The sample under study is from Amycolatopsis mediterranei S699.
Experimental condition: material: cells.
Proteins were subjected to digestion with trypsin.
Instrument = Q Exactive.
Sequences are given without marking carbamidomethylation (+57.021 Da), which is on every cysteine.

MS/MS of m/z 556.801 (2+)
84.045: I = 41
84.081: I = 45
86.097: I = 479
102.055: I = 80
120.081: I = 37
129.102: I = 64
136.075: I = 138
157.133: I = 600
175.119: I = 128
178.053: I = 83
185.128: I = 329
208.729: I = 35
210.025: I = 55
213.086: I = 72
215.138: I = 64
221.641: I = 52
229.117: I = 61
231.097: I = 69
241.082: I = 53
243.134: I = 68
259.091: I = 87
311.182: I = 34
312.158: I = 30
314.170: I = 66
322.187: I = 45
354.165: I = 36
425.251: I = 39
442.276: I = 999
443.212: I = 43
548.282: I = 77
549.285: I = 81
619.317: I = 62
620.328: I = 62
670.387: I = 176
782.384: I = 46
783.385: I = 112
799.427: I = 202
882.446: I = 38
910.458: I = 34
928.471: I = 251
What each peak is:
* 84.045 = immonium E-H2O
* 86.097 = immonium L/I
* 102.055 = immonium E
* 157.133 = a2
* 175.119 = y1
* 185.128 = b2
* 213.086 = DP internal
* 215.138 = LE-CO internal
* 229.117 = LD internal
* 231.097 = EE-CO internal
* 241.082 = EE-H2O internal
* 243.134 = LE internal
* 259.091 = EE internal
* 314.170 = b3
* 425.251 = y4-NH3
* 442.276 = y4
* 443.212 = b4
* 548.282 = parent-NH3++
* 670.387 = y6
* 799.427 = y7
* 910.458 = y8-H2O
* 928.471 = y8
Peptide candidates:
1. ALEELDPAVR - confident, 99%
Chemical formula: C48H81N13O17; Monoisotopic mass: 1111.5873 Da; Matched intensity: 79%; Cleavages seen: 5 of 9; Protein: Histidinol dehydrogenase (hisD, A0A9R0U7M6); Protein positions: 75-84; Organism: Amycolatopsis mediterranei; Measured neutral mass: 1111.587 Da; Order not fixed by the main ion series: A1-L2, L5-D6, P7-V9